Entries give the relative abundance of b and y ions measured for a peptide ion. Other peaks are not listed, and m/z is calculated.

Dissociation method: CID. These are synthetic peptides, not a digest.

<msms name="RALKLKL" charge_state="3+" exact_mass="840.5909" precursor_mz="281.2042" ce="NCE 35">
<mzs>132.102 187.144 228.146 235.166 251.192 260.197 291.708 307.734 341.230 355.755 373.281 469.325 501.376</mzs>
<intensities>600 900 1500 800 600 800 300 200 4600 10000 3101 600 200</intensities>
<ion>"y1" "y3²⁺" "b2" "b4²⁺" "y4²⁺" "y2" "b5²⁺" "y5²⁺" "b3" "b6²⁺" "y3" "b4" "y4"</ion>
</msms>

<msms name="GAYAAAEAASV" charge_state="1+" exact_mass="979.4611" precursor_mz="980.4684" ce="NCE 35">
<mzs>434.203 505.241 547.272 634.283 689.346 705.320 776.357 852.410 863.389 923.447</mzs>
<intensities>300 600 300 1400 300 4299 10000 200 8501 200</intensities>
<ion>"b5" "b6" "y6" "b7" "y8" "b8" "b9" "y9" "b10" "y10"</ion>
</msms>

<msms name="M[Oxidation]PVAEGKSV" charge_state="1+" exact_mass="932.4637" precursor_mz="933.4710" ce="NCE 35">
<mzs>333.213 344.164 390.235 415.201 519.277 544.244 590.314 601.265 689.383 729.360 786.436 816.392</mzs>
<intensities>119 1071 952 1548 1310 4880 7021 2380 3452 10000 595 5596</intensities>
<ion>"y3" "b3" "y4" "b4" "y5" "b5" "y6" "b6" "y7" "b7" "y8" "b8"</ion>
</msms>

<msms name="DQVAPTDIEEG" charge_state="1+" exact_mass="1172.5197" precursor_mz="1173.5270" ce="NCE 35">
<mzs>414.198 612.299 727.326 760.336 831.373 840.410 930.441 969.452 1058.500 1098.495</mzs>
<intensities>300 200 400 10000 5200 3999 700 2800 100 4900</intensities>
<ion>"b4" "b6" "b7" "y7" "y8" "b8" "y9" "b9" "y10" "b10"</ion>
</msms>

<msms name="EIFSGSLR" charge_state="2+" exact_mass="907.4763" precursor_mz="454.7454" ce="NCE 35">
<mzs>175.119 216.632 243.134 288.203 333.682 375.235 390.202 432.257 477.234 519.289 666.357</mzs>
<intensities>1154 192 1346 2115 10000 1923 385 7886 385 7690 5190</intensities>
<ion>"y1" "y4²⁺" "b2" "y2" "y6²⁺" "y3" "b3" "y4" "b4" "y5" "y6"</ion>
</msms>

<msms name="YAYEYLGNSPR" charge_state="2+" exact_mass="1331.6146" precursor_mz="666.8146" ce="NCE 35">
<mzs>235.108 265.638 272.172 359.204 398.171 473.247 527.214 530.268 549.764 643.352 690.277 803.361 806.416 860.383 935.458 974.425 1061.457 1098.521 1169.559</mzs>
<intensities>900 200 2100 2400 1200 1801 2900 10000 5400 5098 2000 6001 6299 1300 3501 1300 2600 3000 300</intensities>
<ion>"b2" "y5²⁺" "y2" "y3" "b3" "y4" "b4" "y5" "y9²⁺" "y6" "b5" "b6" "y7" "b7" "y8" "b8" "b9" "y9" "y10"</ion>
</msms>

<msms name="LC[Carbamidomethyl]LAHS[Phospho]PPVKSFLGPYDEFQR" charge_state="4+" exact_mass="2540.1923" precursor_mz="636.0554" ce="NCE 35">
<mzs>274.122 290.148 303.178 347.661 381.654 387.206 429.193 430.180 450.246 458.243 473.228 477.719 478.707 496.249 506.230 510.923 528.241 529.930 562.772 579.289 592.288 593.974 595.302 616.635 649.640 654.978 679.822 694.315 695.326 697.992 709.339 743.870 747.015 756.700 762.300 765.881 789.701 793.404 794.391 810.043 841.930 842.918 857.379 859.353 890.457 924.449 954.432 956.406 981.963 1011.453 1046.484 1055.474</mzs>
<intensities>200 200 600 300 200 200 200 200 3501 200 200 5601 3799 100 3501 200 400 500 3101 2700 600 500 500 2000 400 2500 200 5200 2100 2700 500 100 600 600 600 5698 900 200 10000 300 700 400 1600 300 200 1899 500 200 1400 200 1400 400</intensities>
<ion>"b2" "y4²⁺" "y2" "y5²⁺" "b6²⁺" "b3" "y6²⁺" "b7²⁺" "y3" "b4" "b12³⁺" "y7²⁺" "b8²⁺" "y12³⁺" "y8²⁺" "b13³⁺" "b9²⁺" "b14³⁺" "y9²⁺" "y4" "b10²⁺" "y15³⁺" "b5" "b16³⁺" "y16³⁺" "b17³⁺" "y11²⁺" "y5" "y17³⁺" "b18³⁺" "b12²⁺" "y12²⁺" "b19³⁺" "y19³⁺" "b6" "b13²⁺" "b20³⁺" "y13²⁺" "b14²⁺" "y20³⁺" "y14²⁺" "b15²⁺" "y6" "b7" "y15²⁺" "b16²⁺" "y7" "b8" "b17²⁺" "y8" "b18²⁺" "b9"</ion>
</msms>

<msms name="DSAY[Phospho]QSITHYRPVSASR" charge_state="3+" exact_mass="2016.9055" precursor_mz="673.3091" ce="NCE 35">
<mzs>203.066 262.151 274.103 386.725 420.220 468.257 517.133 519.289 536.786 542.211 587.310 616.341 623.742 643.852 645.192 687.368 701.793 732.224 751.397 772.442 843.370 845.308 872.912 878.888 908.431 922.404 935.506 946.355 1083.414 1246.478</mzs>
<intensities>100 100 200 900 200 3401 1400 100 1700 200 10000 2600 600 3799 1000 3701 1801 400 8198 400 100 400 6699 200 3601 100 200 300 300 100</intensities>
<ion>"b2" "y2" "b3" "y7²⁺" "y4" "y8²⁺" "b4" "y5" "y9²⁺" "b9²⁺" "y10²⁺" "y6" "b10²⁺" "y11²⁺" "b5" "y12²⁺" "b11²⁺" "b6" "y13²⁺" "y7" "b14²⁺" "b7" "y14²⁺" "b15²⁺" "y15²⁺" "b16²⁺" "y8" "b8" "b9" "b10"</ion>
</msms>

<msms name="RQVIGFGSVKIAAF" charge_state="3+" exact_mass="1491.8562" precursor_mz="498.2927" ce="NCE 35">
<mzs>166.086 237.123 249.163 277.674 308.160 324.708 351.208 368.224 379.719 384.235 396.734 421.245 423.235 470.269 472.769 536.817 549.340 554.341 555.321 593.359 628.877 648.408 664.396 701.409 735.440 758.431 792.461 845.463 944.531</mzs>
<intensities>1899 1100 200 200 100 200 700 800 600 600 500 200 900 600 700 200 1300 800 200 700 4299 600 10000 700 500 300 600 100 300</intensities>
<ion>"y1" "y2" "b4²⁺" "b5²⁺" "y3" "y6²⁺" "b6²⁺" "y7²⁺" "b7²⁺" "b3" "y8²⁺" "y4" "b8²⁺" "y9²⁺" "b9²⁺" "b10²⁺" "y5" "b5" "y11²⁺" "b11²⁺" "b12²⁺" "y6" "b13²⁺" "b6" "y7" "b7" "y8" "b8" "b9"</ion>
</msms>

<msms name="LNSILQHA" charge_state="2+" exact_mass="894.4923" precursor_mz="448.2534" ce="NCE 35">
<mzs>227.114 228.134 315.166 334.690 355.172 391.711 403.730 428.250 468.257 541.334 581.341 668.373 669.393 782.416 806.452</mzs>
<intensities>1200 5400 1801 200 1899 1600 6299 1600 6899 700 1899 10000 5098 1000 400</intensities>
<ion>"y2" "b2" "b3" "y6²⁺" "y3" "y7²⁺" "b7²⁺" "b4" "y4" "b5" "y5" "y6" "b6" "y7" "b7"</ion>
</msms>

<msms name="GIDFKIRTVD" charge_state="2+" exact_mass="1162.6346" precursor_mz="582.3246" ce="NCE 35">
<mzs>171.113 233.113 286.140 366.224 415.748 433.208 439.758 466.272 490.262 497.272 515.806 553.814 561.303 603.346 674.387 731.441 830.488 878.509 931.536 993.536 1030.604</mzs>
<intensities>200 200 700 200 100 300 2300 800 1000 2200 10000 2800 800 1801 600 1500 300 600 400 600 200</intensities>
<ion>"b2" "y2" "b3" "y6²⁺" "b7²⁺" "b4" "y7²⁺" "b8²⁺" "y4" "y8²⁺" "b9²⁺" "y9²⁺" "b5" "y5" "b6" "y6" "b7" "y7" "b8" "y8" "b9"</ion>
</msms>

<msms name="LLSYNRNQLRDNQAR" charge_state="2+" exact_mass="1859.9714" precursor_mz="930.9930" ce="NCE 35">
<mzs>488.258 603.284 635.840 687.368 744.389 747.415 808.419 817.909 843.937 861.458 989.516 1000.528 1102.600 1114.571 1258.702 1373.728 1686.867</mzs>
<intensities>5386 1794 769 3589 256 769 1025 513 10000 1025 256 256 513 513 1538 4102 256</intensities>
<ion>"y4" "y5" "y10²⁺" "b11²⁺" "b12²⁺" "b6" "b13²⁺" "y13²⁺" "b14²⁺" "b7" "b8" "y8" "b9" "y9" "b10" "b11" "b14"</ion>
</msms>